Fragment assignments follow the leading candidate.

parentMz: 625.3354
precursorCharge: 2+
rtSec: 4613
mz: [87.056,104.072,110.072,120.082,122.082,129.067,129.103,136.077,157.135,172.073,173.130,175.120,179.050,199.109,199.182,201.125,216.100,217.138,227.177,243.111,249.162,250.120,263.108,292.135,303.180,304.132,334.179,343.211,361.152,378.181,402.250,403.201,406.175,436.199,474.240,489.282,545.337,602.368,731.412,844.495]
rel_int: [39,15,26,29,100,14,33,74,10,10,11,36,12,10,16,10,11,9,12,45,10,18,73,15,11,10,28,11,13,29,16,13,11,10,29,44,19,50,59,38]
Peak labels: 136.077 Imm-Y | 731.412 y6+ | 602.368 y5+ | 243.111 b3+ | 489.282 y4+ | 87.056 Imm-N | 844.495 y7+ | 175.120 y1+ | 378.181 a4+ | 402.250 y3+ | 129.067 b2+ | 303.180 y2+ | 406.175 b4+
Candidates:
  AGNYLELSVQR [confident, 99%]
Formula: C54H88N16O18 | Monoisotopic mass: 1248.6463 Da | Mass error: +8.0 ppm | Explained intensity: 45% | Cleavages seen: 9 of 10 | Observed mass: 1248.656 Da | Residues the ladder does not order: A1-G2

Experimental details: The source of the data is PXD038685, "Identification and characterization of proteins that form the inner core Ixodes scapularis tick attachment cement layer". The study's record names Ixodes scapularis and Oryctolagus cuniculus. The sample: extract: urea protein extract, trypsin digest. The sample was digested using trypsin. Acquisition was done on Q Exactive HF.